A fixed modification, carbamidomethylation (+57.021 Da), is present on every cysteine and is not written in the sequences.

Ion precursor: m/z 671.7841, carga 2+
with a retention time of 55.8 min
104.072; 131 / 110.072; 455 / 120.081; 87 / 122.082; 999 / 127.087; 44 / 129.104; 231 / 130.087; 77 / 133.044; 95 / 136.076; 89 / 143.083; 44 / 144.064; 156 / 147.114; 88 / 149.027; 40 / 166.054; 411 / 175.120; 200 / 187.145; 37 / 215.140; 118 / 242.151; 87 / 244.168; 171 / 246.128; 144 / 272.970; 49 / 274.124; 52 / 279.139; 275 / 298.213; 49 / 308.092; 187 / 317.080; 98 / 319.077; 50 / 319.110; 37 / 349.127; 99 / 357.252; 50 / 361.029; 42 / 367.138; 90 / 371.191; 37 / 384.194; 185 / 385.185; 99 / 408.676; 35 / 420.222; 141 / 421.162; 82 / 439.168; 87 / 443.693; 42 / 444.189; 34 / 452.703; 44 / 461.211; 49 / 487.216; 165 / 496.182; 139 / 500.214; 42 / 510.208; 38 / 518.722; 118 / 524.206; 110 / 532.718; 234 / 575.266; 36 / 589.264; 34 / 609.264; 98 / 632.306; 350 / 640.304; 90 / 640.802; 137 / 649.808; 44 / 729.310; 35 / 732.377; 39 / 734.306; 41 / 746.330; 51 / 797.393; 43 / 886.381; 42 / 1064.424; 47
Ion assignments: 110.072 (imm H), 133.044 (imm C(cam)), 166.054 (y1+), 215.140 (y2-CH4SO+), 279.139 (y2+), 319.110 (int. SAC), 349.127 (b3-H2O+), 367.138 (b3+), 421.162 (y3-H2O+), 439.168 (y3+), 443.693 (b8-H2O++), 444.189 (b8-NH3++), 452.703 (b8++), 496.182 (b4+), 510.208 (y4+), 524.206 (b9-NH3++), 532.718 (b9++), 589.264 (b10++), 609.264 (b5+), 734.306 (y6+), 746.330 (b6+), 886.381 (b8-H2O+), 1064.424 (b9+)
First choice: DNHEIHSACLM(ox)
Assignment confidence: 0.99
Runners-up: none
Modified residues: oxidation on M11
Precursor mass error: +7.1 ppm
Cleavages seen: 8 of 10
Neutral mass: 1341.554 Da
Order not shown by the fragments: D1-H3

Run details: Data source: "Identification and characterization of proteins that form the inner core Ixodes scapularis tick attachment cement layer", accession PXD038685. Organisms in this study: Ixodes scapularis and Oryctolagus cuniculus. Sample conditions: extract: urea protein extract, trypsin digest. Proteolytic enzyme: trypsin. Which instrument? Q Exactive HF.